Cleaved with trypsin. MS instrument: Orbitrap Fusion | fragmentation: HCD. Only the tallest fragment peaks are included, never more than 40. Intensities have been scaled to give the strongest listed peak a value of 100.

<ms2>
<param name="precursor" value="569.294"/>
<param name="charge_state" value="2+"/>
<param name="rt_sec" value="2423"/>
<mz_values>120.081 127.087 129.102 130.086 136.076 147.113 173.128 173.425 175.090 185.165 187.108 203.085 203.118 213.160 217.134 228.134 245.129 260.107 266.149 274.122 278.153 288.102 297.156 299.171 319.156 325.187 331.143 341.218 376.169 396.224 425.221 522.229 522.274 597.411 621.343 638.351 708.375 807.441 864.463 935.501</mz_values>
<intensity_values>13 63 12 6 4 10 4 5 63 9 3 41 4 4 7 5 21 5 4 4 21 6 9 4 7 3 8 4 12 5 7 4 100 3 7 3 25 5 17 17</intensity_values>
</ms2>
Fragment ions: 147.113 -> y1; 278.153 -> y2; 425.221 -> y3; 522.274 -> y4; 621.343 -> y5; 708.375 -> y6; 807.441 -> y7; 864.463 -> y8; 935.501 -> y9; 203.085 -> b2; 274.122 -> b3; 331.143 -> b4; 129.102 -> y1-H2O; 130.086 -> y1-NH3; 175.090 -> a2; 187.108 -> VS internal; 217.134 -> PF-CO internal; 228.134 -> AGV internal; 245.129 -> PF internal; 260.107 -> MAG internal; 376.169 -> PFM internal; 120.081 -> Imm-F
Best hit: AMAGVSVPFMK
Estimated confidence: secure
Modifications: none
Molecular formula: C51H84N12O13S2
Bonds covered: 9 of 10
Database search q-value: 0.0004
Order not shown by the fragments: A1-M2